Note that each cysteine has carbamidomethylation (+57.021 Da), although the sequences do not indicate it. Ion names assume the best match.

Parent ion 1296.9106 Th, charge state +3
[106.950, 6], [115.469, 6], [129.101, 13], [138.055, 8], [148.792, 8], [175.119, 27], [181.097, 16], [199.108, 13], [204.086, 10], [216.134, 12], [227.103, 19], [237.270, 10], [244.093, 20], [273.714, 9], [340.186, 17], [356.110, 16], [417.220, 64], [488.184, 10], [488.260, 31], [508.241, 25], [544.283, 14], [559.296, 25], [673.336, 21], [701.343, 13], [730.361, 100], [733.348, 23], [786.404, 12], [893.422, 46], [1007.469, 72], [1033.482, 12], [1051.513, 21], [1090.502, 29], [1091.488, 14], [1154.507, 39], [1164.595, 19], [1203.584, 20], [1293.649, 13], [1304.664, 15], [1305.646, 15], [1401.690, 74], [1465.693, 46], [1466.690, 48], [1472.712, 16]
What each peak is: 175.119 -> y1, 417.220 -> y4, 488.260 -> y5, 559.296 -> y6, 673.336 -> y7, 730.361 -> y8, 893.422 -> y9, 1007.469 -> y10, 1154.507 -> y11, 1465.693 -> y14, 733.348 -> y14++, 216.134 -> b2, 508.241 -> b4, 1051.513 -> b9, 1164.595 -> b10, 1293.649 -> b11, 1090.502 -> y11-CH4SO, 1203.584 -> y12-CH4SO, 1401.690 -> y14-CH4SO, 701.343 -> y14-CH4SO++, 199.108 -> b2-NH3, 181.097 -> b3-H2O++, 227.103 -> internal EP, 244.093 -> internal QD, 340.186 -> internal PEL, 1466.690 -> y14 isotope
First choice: SKYEPELGFIEAEQDENEEDAPTLM[+15.9949]NYGNAAGGQR
Estimated probability: 90%
PTMs: oxidation on M25
Theoretical neutral mass: 3887.7068 Da
Matched intensity: 82%
Bond coverage: 15 of 34
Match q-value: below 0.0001
Protein: Sortilin, putative (TGME49_290160, S8F3E1)
Location: 932-966
Taxon: Toxoplasma gondii
Neutral mass: 3887.710 Da

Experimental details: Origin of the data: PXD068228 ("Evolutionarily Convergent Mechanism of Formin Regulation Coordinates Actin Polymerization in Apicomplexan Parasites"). Derived from Toxoplasma gondii ME49. Experimental condition: strain: ME49; extract: in-gel tryptic digest. Proteolytic enzyme: trypsin. Spectra from Orbitrap Eclipse.